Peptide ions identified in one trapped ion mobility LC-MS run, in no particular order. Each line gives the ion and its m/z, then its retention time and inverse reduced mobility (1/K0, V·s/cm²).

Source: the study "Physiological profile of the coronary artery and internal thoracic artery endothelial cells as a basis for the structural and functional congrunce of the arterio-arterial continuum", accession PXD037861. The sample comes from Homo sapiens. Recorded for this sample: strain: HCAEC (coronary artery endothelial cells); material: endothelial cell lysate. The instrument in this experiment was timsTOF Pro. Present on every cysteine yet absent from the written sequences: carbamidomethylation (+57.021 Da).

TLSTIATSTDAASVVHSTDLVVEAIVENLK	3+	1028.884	47.1	1.264
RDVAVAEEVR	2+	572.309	10.1	0.924
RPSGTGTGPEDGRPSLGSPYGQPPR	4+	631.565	14.8	0.957
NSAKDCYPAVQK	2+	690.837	8.6	1.002
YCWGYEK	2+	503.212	16.2	0.856
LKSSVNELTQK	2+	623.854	10.2	0.932
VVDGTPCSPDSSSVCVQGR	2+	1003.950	14.5	1.152
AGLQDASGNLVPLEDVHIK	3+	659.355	29.6	0.952
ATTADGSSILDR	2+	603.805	14.1	0.946
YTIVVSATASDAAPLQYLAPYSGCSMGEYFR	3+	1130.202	42.2	1.172
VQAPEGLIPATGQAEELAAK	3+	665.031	24.9	1.006
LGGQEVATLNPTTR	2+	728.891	17.9	1.024
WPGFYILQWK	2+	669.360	41.9	0.969
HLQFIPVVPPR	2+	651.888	26.5	1.001
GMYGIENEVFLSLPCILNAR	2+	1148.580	46.7	1.263
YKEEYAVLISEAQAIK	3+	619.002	30.8	0.916
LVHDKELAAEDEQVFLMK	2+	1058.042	24.2	1.247
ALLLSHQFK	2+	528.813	17.9	0.937
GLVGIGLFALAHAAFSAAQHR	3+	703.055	46.2	1.023
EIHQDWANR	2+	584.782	10.2	0.929
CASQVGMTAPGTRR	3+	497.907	9.7	0.866
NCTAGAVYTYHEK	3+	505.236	11.0	0.863
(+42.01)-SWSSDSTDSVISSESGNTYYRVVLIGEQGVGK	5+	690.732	35.9	0.974
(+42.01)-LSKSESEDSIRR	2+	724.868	13.9	1.048
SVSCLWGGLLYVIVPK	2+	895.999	46.9	1.253
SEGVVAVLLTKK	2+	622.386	24.6	1.004
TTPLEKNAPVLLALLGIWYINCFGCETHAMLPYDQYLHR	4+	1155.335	47.2	1.240
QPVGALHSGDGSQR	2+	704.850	8.0	1.019
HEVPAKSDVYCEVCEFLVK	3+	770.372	30.6	0.948
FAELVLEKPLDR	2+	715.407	25.4	1.086
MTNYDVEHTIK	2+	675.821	14.0	1.031
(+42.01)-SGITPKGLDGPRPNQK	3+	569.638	8.1	0.902